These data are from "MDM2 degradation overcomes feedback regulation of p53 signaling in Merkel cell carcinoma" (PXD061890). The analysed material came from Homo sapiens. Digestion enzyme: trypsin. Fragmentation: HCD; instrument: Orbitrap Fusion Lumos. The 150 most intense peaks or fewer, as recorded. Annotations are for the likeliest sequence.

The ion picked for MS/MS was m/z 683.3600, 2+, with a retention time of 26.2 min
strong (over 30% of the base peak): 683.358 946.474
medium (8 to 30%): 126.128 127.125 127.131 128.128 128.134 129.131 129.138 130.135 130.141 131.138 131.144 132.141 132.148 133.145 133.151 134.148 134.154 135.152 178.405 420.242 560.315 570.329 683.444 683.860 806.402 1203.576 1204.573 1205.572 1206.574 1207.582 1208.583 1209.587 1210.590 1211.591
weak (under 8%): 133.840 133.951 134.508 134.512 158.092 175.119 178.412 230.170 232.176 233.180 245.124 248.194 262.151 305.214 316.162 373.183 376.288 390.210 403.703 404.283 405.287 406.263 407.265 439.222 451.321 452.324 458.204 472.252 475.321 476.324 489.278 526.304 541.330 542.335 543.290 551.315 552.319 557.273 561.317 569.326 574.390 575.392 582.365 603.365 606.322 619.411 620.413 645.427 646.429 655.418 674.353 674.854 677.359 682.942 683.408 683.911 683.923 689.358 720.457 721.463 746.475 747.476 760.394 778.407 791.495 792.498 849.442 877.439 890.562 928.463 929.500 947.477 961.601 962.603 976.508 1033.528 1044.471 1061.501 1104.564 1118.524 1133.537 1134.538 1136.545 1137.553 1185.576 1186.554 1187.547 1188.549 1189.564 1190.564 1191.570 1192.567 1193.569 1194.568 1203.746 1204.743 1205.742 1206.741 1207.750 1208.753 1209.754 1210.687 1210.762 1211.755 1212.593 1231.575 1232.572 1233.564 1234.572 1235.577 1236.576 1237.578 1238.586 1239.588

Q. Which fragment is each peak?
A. 175.12 y1, 262.15 y2, 390.21 y4, 489.28 y5, 560.32 y6, 689.36 y7, 760.39 y8, 946.47 y9, 420.24 b1, 606.32 b2, 677.36 b3, 806.40 b4, 877.44 b5, 976.51 b6, 1033.53 b7, 1104.56 b8, 158.09 y1-NH3, 245.12 y2-NH3, 316.16 y3-NH3, 373.18 y4-NH3, 472.25 y5-NH3, 543.29 y6-NH3, 928.46 y9-H2O, 778.41 a4, 849.44 a5, 674.35 precursor-H2O++, 683.36 precursor++, 458.20 int. WAEA, 305.21 cleaved tag, 126.13 reporter ion, 127.13 reporter ion, 127.13 reporter ion, 128.13 reporter ion, 128.13 reporter ion, 129.13 reporter ion, 129.14 reporter ion, 130.14 reporter ion, 130.14 reporter ion, 131.14 reporter ion, 131.14 reporter ion, 132.14 reporter ion, 132.15 reporter ion, 133.15 reporter ion, 133.15 reporter ion, 134.15 reporter ion, 134.15 reporter ion, 135.15 reporter ion, 561.32 y6 M+1, 674.85 precursor-H2O++ M+1, 683.86 precursor++ M+1, 947.48 y9 M+1

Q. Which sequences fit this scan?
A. [TMTpro]-DWAEAVGASR
Reliability: 99%

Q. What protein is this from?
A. Protein PRRC2B (PRRC2B, Q5JSZ5), residues 434 to 443.

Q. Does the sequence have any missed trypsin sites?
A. There are none.

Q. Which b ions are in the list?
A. b1, b2, b3, b4, b5, b6, b7 and b8.